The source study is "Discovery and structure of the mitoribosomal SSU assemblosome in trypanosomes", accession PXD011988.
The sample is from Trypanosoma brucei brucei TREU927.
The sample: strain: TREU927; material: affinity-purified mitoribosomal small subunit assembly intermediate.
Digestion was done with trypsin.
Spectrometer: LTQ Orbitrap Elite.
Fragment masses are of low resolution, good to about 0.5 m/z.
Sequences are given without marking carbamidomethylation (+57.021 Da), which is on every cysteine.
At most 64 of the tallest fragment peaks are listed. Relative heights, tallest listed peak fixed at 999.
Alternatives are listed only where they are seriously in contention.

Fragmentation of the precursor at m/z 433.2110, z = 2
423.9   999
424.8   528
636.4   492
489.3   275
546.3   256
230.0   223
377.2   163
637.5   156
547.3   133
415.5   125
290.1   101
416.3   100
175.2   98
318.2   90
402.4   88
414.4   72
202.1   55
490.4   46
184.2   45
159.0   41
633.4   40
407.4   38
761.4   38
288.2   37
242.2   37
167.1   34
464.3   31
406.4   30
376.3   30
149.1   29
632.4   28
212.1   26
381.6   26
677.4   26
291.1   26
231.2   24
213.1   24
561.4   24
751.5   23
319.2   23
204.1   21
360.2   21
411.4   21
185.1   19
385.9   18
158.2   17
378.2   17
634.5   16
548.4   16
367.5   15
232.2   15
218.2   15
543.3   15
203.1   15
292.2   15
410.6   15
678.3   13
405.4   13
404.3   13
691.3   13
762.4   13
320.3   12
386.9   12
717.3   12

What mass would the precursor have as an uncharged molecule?
(m/z − 1.00728) × 2 = 864.407 Da.

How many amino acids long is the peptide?
Length: 7 residues.

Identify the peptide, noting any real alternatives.
1. NDFSNIR (99%)

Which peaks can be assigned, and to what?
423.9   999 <prec-H2O^2+>
424.8   528 <none>
636.4   492 <y5>
489.3   275 <y4>
546.3   256 <none>
230.0   223 <b2>
377.2   163 <b3>
637.5   156 <y5 isotope>
547.3   133 <none>
415.5   125 <none>
290.1   101 <none>
416.3   100 <none>
175.2   98 <y1>
318.2   90 <none>
402.4   88 <y3>
414.4   72 <none>
202.1   55 <a2>
490.4   46 <y4 isotope>
184.2   45 <none>
159.0   41 <none>
633.4   40 <none>
407.4   38 <none>
761.4   38 <none>
288.2   37 <y2>
242.2   37 <none>
167.1   34 <none>
464.3   31 <b4>
406.4   30 <none>
376.3   30 <y6^2+>
149.1   29 <none>
632.4   28 <none>
212.1   26 <b2-H2O>
381.6   26 <none>
677.4   26 <none>
291.1   26 <none>
231.2   24 <none>
213.1   24 <none>
561.4   24 <none>
751.5   23 <y6>
319.2   23 <none>
204.1   21 <none>
360.2   21 <b3-NH3>
411.4   21 <none>
185.1   19 <none>
385.9   18 <none>
158.2   17 <none>
378.2   17 <b3 isotope>
634.5   16 <none>
548.4   16 <none>
367.5   15 <none>
232.2   15 <none>
218.2   15 <none>
543.3   15 <none>
203.1   15 <none>
292.2   15 <none>
410.6   15 <none>
678.3   13 <none>
405.4   13 <none>
404.3   13 <none>
691.3   13 <none>
762.4   13 <none>
320.3   12 <none>
386.9   12 <none>
717.3   12 <none>

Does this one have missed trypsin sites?
Missed cleavages: none.